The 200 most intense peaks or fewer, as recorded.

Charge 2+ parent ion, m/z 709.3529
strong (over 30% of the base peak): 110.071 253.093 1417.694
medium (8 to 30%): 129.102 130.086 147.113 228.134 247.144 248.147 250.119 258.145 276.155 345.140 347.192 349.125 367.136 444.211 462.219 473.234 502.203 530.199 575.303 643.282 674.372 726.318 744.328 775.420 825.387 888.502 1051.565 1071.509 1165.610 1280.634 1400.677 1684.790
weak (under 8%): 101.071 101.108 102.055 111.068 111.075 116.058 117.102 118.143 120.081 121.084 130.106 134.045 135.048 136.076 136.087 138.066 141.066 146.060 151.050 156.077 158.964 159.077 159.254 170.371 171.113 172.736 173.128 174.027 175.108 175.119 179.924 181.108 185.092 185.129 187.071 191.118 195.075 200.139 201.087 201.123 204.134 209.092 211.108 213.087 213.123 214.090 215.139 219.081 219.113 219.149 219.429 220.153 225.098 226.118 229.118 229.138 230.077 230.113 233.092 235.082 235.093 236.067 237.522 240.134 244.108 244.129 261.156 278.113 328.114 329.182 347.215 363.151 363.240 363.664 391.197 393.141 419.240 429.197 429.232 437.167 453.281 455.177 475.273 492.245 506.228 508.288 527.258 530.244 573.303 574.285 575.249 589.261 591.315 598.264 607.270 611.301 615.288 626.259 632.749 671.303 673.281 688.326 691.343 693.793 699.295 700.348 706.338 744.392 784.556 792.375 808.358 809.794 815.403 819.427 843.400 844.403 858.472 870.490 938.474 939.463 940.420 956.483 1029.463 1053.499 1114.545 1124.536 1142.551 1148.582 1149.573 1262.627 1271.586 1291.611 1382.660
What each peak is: 101.108 = immonium K | 102.055 = immonium E | 110.071 = immonium H | 111.075 = immonium H isotope | 129.102 = y1-H2O | 130.086 = y1-NH3 | 130.106 = y1-H2O isotope | 136.076 = immonium Y | 147.113 = y1 | 159.077 = internal-DA-CO | 173.128 = internal-TV-CO | 187.071 = internal-DA | 201.087 = internal-AE | 201.123 = internal-TV | 215.139 = internal-LT | 225.098 = a2 | 229.118 = internal-ID | 230.077 = internal-DN | 235.082 = b2-H2O | 250.119 = internal-NY-CO | 253.093 = b2 | 258.145 = y2-H2O | 276.155 = y2 | 278.113 = internal-NY | 329.182 = y3-H2O | 347.192 = y3 | 349.125 = b3-H2O | 363.664 = b6-H2O++ | 367.136 = b3 | 391.197 = internal-NYL | 393.141 = internal-DNY | 429.197 = internal-IDAE | 429.232 = internal-TVID | 444.211 = y4-H2O | 462.219 = y4 | 492.245 = internal-NYLT | 502.203 = a4 | 506.228 = internal-DNYL | 527.258 = b9-H2O++ | 530.199 = b4 | 575.303 = y5 | 615.288 = a5 | 626.259 = b5-NH3 | 643.282 = b5 | 674.372 = y6 | 700.348 = prec-H2O++ | 726.318 = b6-H2O | 744.328 = b6 | 775.420 = y7 | 815.403 = a7 | 825.387 = b7-H2O | 843.400 = b7 | 870.490 = y8-H2O | 888.502 = y8 | 938.474 = b8-H2O | 939.463 = b8-NH3 | 956.483 = b8 | 1051.565 = y9 | 1053.499 = b9-H2O | 1071.509 = b9 | 1114.545 = a10 | 1124.536 = b10-H2O | 1142.551 = b10 | 1148.582 = y10-NH3 | 1165.610 = y10 | 1262.627 = y11-H2O | 1271.586 = b11 | 1280.634 = y11 | 1417.694 = prec
Leading candidate: HDNYLTVIDAEK
Certainty: 99%
Could also be: -
Chemical formula: C62H96N16O22
Calculated mass: 1416.6885 Da
Intensity explained: 73%
Bonds covered: 11 of 11
Organism: Candidatus Nitrosocaldus
Neutral mass: 1416.691 Da
Cleavage: one end was not made by the enzyme

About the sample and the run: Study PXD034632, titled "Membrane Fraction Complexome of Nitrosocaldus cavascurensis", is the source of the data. The sample material stems from Candidatus Nitrosocaldus cavascurensis. Protease: trypsin. The spectra were recorded on Q Exactive HF. Multiply charged fragments may be listed at their singly charged m/z, since the data were charge-deconvoluted.